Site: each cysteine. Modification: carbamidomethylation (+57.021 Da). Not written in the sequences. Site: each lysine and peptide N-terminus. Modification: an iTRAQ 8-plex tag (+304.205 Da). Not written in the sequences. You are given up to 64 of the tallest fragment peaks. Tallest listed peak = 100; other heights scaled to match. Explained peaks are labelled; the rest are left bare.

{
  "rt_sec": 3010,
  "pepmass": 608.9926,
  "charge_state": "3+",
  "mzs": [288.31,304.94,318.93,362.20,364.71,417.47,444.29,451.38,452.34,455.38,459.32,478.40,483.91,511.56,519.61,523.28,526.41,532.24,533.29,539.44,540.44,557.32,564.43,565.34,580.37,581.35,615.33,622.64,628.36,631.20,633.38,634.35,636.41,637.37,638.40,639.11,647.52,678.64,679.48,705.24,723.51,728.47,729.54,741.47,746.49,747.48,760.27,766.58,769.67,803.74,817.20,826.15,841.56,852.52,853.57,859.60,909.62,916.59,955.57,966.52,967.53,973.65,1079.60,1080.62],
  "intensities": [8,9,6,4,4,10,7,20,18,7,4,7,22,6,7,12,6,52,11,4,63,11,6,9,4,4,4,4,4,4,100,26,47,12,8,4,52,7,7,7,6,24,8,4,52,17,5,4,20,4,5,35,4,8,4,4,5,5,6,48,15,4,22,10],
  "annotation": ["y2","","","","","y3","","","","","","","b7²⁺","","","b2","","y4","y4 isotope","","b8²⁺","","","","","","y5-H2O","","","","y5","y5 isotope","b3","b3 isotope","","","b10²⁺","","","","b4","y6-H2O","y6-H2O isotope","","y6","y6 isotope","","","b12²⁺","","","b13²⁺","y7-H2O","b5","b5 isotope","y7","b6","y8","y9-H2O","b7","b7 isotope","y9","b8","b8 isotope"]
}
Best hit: M[+15.9949]AISEGGLLTDEIR
Est. probability: 0.99
PTMs: oxidation on M1
Elemental formula: C70[13C]7H133N20[15N]O27S
Monoisotopic mass: 1823.9606 Da
Precursor error: -2.5 ppm
Backbone bonds with an ion: 12 of 13
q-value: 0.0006
Protein: TBC1 domain family member 20 (Tbc1d20, F7EVY6)
Protein positions: 52-65
Precursor neutral mass: 1823.956 Da

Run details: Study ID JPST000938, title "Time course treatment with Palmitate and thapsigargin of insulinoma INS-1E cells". Sample origin: Rattus rattus. Experimental condition: material: INS-1E insulinoma cells; strain: INS-1E. Proteolytic enzyme: trypsin. For these measurements the instrument was LTQ Orbitrap Velos and fragmentation was done by CID. Expect fragment mass errors of up to 0.5 m/z.